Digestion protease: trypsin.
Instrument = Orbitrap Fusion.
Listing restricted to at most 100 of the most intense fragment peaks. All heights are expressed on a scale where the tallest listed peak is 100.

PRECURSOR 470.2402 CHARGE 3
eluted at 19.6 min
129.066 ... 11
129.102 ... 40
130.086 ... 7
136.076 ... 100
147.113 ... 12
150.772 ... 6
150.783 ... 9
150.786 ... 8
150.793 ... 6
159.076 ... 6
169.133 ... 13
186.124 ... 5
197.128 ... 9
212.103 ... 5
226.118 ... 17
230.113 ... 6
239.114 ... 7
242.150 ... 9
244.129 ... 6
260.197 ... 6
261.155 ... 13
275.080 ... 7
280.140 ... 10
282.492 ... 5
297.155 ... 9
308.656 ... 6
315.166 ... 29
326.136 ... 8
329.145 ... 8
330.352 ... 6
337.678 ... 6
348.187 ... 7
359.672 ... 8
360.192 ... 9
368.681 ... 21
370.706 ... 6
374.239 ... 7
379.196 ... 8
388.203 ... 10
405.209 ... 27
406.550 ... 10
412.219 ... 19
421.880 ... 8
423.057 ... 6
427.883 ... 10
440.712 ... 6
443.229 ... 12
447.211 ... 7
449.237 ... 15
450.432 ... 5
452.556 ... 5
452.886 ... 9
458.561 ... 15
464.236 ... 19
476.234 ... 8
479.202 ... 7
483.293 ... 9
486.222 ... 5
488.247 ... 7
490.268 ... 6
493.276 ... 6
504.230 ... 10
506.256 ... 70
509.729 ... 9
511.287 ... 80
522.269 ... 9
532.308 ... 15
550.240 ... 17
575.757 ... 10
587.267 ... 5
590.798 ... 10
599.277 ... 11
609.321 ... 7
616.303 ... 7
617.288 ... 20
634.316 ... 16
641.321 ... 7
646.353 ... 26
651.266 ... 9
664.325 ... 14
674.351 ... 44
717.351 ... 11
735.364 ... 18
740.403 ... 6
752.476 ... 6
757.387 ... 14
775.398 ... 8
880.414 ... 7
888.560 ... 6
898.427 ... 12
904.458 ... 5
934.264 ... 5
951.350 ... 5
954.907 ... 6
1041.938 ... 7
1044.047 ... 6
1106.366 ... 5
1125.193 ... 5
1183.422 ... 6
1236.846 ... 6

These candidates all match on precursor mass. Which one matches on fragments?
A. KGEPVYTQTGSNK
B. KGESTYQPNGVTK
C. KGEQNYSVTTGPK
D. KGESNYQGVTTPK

KGEPVYTQTGSNK, option A. b and y ions matched: 16 for A, 3 for B, 4 for C and 3 for D.

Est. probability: 99%
Peak labels:
| m/z | ion |
|---|---|
| 147.113 | y1 |
| 261.155 | y2 |
| 348.187 | y3 |
| 405.209 | y4 |
| 506.256 | y5 |
| 634.316 | y6 |
| 735.364 | y7 |
| 898.427 | y8 |
| 186.124 | b2 |
| 315.166 | b3 |
| 412.219 | b4 |
| 511.287 | b5 |
| 674.351 | b6 |
| 337.678 | b6²⁺ |
| 775.398 | b7 |
| 388.203 | b7²⁺ |
| 129.102 | y1-H2O |
| 130.086 | y1-NH3 |
| 244.129 | y2-NH3 |
| 488.247 | y5-H2O |
| 616.303 | y6-H2O |
| 617.288 | y6-NH3 |
| 308.656 | y6-H2O²⁺ |
| 717.351 | y7-H2O |
| 359.672 | y7-NH3²⁺ |
| 880.414 | y8-H2O |
| 440.712 | y8-H2O²⁺ |
| 297.155 | b3-H2O |
| 493.276 | b5-H2O |
| 757.387 | b7-H2O |
| 379.196 | b7-H2O²⁺ |
| 443.229 | b8-H2O²⁺ |
| 483.293 | a5 |
| 464.236 | precursor-H2O³⁺ |
| 159.076 | int(TG) |
| 169.133 | int(PV-CO) |
| 197.128 | int(PV) |
| 360.192 | int(PVY) |
| 136.076 | immonium Y |
Further peaks fit a co-eluting peptide: GATHHM(ox)INGTNLK, 3+, precursor 470.57. Ions: b2 129.066, b3 230.113, y2 260.197, y3 374.239, b5 504.230, y5 532.308, y6 646.353, b6 651.266